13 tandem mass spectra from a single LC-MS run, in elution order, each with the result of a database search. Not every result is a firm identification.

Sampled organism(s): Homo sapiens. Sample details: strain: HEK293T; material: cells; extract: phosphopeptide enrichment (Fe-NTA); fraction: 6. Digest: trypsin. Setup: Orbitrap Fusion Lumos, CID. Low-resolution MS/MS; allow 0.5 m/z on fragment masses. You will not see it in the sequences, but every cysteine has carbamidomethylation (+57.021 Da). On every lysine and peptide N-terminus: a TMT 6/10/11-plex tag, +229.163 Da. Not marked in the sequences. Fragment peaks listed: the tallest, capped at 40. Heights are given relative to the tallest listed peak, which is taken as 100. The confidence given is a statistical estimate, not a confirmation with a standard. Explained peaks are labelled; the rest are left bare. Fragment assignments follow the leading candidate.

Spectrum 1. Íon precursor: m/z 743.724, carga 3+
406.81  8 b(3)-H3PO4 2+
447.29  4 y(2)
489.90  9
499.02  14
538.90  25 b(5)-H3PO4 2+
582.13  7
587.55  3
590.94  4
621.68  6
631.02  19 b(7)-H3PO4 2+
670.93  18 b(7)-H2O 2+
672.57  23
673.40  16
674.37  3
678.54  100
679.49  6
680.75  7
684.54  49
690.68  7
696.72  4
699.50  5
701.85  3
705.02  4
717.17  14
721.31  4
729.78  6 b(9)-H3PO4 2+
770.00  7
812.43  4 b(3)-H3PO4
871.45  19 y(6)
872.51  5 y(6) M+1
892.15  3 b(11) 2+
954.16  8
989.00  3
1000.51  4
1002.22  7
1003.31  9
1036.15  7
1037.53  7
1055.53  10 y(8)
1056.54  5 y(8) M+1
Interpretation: KRS(ph)PS(ph)PSPTPEAK
Estimated confidence: 70%
Alternative assignments: KRS(ph)PSPS(ph)PTPEAK (confidence 20%)
The peaks do not settle the modification site.
Neutral mass: 2228.150 Da

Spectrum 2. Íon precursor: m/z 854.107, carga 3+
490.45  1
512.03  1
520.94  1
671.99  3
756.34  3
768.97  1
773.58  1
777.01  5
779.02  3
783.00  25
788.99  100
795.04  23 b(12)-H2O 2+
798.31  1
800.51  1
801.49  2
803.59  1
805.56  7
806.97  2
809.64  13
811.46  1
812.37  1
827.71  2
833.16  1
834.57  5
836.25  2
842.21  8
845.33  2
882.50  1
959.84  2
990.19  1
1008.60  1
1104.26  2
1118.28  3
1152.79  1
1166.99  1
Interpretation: SS(ph)PAAKPGSTPSRPSS(ph)AK
Estimated confidence: 20%
Alternative assignments: SS(ph)PAAKPGSTPSRPS(ph)SAK (confidence 10%); SSPAAKPGSTPS(ph)RPSS(ph)AK (confidence 10%); SSPAAKPGST(ph)PSRPSS(ph)AK (confidence 10%)
The peaks do not settle the modification site.
Neutral mass: 2559.299 Da

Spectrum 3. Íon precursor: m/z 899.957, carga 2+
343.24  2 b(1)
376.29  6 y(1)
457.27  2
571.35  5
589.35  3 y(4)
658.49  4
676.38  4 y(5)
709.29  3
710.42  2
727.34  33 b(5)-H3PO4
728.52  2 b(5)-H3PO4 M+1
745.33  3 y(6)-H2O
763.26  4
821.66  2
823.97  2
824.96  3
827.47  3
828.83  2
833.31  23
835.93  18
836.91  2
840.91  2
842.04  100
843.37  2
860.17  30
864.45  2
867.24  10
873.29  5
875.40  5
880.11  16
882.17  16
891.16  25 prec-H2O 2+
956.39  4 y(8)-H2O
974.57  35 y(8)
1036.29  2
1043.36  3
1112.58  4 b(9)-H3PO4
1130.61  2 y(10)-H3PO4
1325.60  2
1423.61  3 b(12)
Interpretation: LNNSS(ph)PNSSGGVK
Estimated confidence: 90%
Neutral mass: 1797.899 Da | Order taken from the database: N2-S5, P6-S8, G10-V12

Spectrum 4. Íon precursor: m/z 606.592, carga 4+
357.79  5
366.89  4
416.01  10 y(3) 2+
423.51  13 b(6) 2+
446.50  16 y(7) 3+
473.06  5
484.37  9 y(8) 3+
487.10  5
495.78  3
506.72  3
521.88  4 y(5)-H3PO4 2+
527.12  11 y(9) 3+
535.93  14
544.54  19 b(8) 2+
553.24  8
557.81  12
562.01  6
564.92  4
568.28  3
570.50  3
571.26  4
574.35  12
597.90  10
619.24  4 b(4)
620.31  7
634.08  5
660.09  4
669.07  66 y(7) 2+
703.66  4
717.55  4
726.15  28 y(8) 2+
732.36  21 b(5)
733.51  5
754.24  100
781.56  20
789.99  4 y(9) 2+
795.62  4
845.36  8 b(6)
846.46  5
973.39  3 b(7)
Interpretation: NSSTIIQNPVET(ph)PKK
Estimated confidence: 99%
Neutral mass: 2422.339 Da | Order taken from the database: N1-T4, P9-T12, P13-K15

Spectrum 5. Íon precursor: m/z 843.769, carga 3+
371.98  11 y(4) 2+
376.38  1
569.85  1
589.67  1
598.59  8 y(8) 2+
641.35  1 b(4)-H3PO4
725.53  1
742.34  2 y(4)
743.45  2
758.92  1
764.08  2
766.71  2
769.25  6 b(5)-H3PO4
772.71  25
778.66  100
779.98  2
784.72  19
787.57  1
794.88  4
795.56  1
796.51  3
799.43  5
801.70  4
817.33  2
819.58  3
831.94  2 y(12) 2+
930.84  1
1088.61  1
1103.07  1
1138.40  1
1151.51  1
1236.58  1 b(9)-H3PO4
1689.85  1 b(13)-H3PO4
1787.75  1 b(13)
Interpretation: TQLS(ph)QGRSS(ph)PQLDPLRK
Estimated confidence: 40%
Alternative assignments: TQLSQGRS(ph)S(ph)PQLDPLRK (confidence 30%); T(ph)QLSQGRSS(ph)PQLDPLRK (confidence 15%); TQLS(ph)QGRS(ph)SPQLDPLRK (confidence 5%)
The peaks do not settle the modification site.
Neutral mass: 2528.285 Da

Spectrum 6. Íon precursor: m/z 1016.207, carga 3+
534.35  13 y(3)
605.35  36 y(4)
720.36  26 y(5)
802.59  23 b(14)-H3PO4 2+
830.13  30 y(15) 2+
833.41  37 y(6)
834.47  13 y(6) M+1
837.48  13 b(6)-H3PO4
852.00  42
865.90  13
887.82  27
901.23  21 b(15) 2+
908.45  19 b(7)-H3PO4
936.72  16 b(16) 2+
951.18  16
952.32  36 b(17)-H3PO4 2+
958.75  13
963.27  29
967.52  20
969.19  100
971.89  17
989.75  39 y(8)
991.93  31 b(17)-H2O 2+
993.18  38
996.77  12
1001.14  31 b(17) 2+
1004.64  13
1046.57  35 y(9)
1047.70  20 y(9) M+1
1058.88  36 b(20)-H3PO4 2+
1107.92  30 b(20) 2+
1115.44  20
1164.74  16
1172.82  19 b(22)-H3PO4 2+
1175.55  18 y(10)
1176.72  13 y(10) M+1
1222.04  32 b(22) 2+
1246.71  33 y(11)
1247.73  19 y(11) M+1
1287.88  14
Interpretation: S(ph)PRPTSAPAITQGQVAEGGVLDASAK
Estimated confidence: 40%
Alternative assignments: SPRPTSAPAIT(ph)QGQVAEGGVLDASAK (confidence 30%); SPRPTS(ph)APAITQGQVAEGGVLDASAK (confidence 15%); SPRPT(ph)SAPAITQGQVAEGGVLDASAK (confidence 5%)
The peaks do not settle the modification site.
Neutral mass: 3045.599 Da

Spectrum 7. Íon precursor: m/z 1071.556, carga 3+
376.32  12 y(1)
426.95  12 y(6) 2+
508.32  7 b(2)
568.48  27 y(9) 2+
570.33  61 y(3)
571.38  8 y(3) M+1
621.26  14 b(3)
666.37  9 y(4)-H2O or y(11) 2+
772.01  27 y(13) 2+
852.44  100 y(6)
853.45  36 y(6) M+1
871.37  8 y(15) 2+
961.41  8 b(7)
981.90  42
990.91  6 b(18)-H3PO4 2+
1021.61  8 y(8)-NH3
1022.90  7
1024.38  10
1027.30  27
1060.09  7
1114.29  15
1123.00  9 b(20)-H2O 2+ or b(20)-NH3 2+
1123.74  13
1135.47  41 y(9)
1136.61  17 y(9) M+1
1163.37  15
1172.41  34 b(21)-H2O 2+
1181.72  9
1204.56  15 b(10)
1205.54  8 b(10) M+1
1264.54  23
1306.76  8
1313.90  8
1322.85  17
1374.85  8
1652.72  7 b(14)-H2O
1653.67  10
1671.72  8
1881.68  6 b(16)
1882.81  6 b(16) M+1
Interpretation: YDIPATAATATS(ph)PTPNPVPSVPANPPK
Estimated confidence: 65%
Alternative assignments: YDIPATAATATSPT(ph)PNPVPSVPANPPK (confidence 10%); YDIPATAATAT(ph)SPTPNPVPSVPANPPK (confidence 5%)
The peaks do not settle the modification site.
Neutral mass: 3211.646 Da

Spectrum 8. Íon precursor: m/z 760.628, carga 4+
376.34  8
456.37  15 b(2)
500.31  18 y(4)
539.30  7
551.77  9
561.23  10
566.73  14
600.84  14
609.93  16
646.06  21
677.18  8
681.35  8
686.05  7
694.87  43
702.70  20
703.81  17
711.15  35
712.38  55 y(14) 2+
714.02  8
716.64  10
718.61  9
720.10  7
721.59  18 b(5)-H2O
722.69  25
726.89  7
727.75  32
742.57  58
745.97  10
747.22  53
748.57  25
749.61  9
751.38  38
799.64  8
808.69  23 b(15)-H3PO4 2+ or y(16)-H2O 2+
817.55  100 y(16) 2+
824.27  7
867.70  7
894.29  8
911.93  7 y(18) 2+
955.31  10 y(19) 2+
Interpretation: LIPSVGS(ph)PASSTPLPPDGTGPNSTPNNR
Estimated confidence: 70%
Alternative assignments: LIPS(ph)VGSPASSTPLPPDGTGPNSTPNNR (confidence 10%)
The peaks do not settle the modification site.
Neutral mass: 3038.483 Da

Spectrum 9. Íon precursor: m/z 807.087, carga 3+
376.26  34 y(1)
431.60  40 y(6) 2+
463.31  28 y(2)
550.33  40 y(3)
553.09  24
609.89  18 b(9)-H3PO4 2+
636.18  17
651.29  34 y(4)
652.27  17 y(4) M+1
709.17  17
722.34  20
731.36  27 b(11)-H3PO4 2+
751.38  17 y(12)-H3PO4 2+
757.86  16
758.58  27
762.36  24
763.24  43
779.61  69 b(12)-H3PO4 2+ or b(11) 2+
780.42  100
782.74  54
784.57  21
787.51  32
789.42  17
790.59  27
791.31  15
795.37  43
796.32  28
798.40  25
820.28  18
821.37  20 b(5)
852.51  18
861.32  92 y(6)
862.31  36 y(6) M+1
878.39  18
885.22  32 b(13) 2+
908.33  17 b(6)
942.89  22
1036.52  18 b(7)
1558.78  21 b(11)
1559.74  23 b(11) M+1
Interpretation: YSDLLSQS(ph)LNQPLTSSK
Estimated confidence: 90%
Alternative assignments: YSDLLS(ph)QSLNQPLTSSK (confidence 10%)
The peaks do not settle the modification site.
Neutral mass: 2418.239 Da | Order taken from the database: Y1-L5, S8-Q11, P12-L13

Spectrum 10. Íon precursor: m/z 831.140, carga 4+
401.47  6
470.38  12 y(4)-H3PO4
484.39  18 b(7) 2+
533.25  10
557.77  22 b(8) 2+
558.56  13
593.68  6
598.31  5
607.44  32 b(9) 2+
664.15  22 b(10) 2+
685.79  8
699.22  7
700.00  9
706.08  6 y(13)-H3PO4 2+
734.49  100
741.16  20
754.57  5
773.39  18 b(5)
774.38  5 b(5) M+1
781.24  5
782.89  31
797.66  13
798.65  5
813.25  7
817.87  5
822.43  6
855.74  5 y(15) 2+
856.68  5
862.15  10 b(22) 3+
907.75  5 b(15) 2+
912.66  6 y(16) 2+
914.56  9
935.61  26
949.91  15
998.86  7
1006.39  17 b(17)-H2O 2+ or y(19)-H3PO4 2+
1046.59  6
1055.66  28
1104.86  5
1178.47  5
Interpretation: DSLLDGHFVLATLSDTDSHSQDLGS(ph)PER
Estimated confidence: 85%
Alternative assignments: DSLLDGHFVLATLSDTDSHS(ph)QDLGSPER (confidence 5%); DSLLDGHFVLATLSDTDS(ph)HSQDLGSPER (confidence 5%)
The peaks do not settle the modification site.
Neutral mass: 3320.531 Da | Order taken from the database: D1-D5, G6-H7, A11-T12, S14-D15, T16-D22, L23-R28

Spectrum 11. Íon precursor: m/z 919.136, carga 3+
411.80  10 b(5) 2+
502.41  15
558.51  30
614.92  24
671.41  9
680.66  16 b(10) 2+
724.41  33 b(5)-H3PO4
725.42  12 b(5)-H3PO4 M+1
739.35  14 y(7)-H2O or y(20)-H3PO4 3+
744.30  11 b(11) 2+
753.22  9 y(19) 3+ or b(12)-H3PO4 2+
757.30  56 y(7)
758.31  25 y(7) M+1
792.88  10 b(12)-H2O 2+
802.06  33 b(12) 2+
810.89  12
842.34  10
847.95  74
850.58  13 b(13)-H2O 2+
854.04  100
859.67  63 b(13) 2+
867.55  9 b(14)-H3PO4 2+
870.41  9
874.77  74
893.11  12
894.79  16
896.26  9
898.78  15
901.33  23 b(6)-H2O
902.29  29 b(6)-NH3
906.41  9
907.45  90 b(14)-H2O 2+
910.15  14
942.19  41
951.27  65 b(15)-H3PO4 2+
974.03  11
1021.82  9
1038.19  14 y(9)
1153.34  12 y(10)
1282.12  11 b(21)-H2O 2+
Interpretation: VLGRS(ph)PLTILQDDNS(ph)PGTLTLR
Estimated confidence: 65%
Alternative assignments: VLGRSPLT(ph)ILQDDNS(ph)PGTLTLR (confidence 20%)
The peaks do not settle the modification site.
Neutral mass: 2754.386 Da

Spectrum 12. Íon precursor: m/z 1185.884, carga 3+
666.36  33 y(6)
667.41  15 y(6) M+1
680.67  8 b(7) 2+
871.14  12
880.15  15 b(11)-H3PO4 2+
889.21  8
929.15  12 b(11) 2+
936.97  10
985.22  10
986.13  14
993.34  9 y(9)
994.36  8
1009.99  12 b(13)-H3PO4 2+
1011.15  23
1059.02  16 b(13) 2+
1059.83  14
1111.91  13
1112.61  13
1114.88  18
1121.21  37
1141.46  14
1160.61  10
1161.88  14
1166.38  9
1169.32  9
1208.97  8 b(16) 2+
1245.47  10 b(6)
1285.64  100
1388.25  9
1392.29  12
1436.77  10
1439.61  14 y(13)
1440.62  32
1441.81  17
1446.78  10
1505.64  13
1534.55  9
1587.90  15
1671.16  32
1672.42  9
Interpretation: KTS(ph)FDQDS(ph)DVDIFPSDFPTEPPSLPR
Estimated confidence: 50%
Alternative assignments: KT(ph)SFDQDS(ph)DVDIFPSDFPTEPPSLPR (confidence 25%); KT(ph)S(ph)FDQDSDVDIFPSDFPTEPPSLPR (confidence 10%)
The peaks do not settle the modification site.
Neutral mass: 3554.630 Da

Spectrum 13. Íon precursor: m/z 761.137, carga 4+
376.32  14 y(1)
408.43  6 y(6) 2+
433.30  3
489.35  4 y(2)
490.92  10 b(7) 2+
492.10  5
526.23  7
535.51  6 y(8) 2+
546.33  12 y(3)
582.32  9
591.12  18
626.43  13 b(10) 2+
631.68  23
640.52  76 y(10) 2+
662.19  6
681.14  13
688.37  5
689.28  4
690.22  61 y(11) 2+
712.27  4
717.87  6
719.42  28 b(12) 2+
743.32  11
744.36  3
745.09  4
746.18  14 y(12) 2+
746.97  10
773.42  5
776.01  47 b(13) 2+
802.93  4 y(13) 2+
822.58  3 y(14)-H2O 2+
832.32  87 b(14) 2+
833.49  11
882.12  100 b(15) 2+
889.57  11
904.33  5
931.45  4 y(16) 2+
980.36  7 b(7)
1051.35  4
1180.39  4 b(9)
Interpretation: MDYAGNVAEAEGLLVPLSS(ph)PGDGLK
Estimated confidence: 90%
Alternative assignments: MDYAGNVAEAEGLLVPLS(ph)SPGDGLK (confidence 10%)
The peaks do not settle the modification site.
Neutral mass: 3040.519 Da | Order taken from the database: M1-V7, A8-E9, E11-G12, P16-L17, S18-S19, P20-D22